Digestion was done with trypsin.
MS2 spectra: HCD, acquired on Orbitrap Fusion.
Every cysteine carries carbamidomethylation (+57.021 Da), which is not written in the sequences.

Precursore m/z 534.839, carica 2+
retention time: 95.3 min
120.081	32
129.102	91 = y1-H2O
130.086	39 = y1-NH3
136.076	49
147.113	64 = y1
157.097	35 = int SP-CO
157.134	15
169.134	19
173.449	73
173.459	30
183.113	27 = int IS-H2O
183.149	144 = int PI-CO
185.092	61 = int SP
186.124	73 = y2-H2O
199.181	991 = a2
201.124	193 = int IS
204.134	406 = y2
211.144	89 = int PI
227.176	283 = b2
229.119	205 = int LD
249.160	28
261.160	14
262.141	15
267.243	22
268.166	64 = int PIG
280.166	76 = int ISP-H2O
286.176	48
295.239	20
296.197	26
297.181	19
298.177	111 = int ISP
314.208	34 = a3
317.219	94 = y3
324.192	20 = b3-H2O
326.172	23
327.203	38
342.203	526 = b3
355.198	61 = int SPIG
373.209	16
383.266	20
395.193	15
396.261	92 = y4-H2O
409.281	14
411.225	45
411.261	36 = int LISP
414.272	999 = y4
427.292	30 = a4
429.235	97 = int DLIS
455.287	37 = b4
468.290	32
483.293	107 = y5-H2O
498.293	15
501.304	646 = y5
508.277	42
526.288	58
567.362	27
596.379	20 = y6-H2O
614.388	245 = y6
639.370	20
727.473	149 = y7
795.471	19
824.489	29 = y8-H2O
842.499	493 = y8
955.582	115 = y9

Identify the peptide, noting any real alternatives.
ILDLISPIGK
Confidence: 99%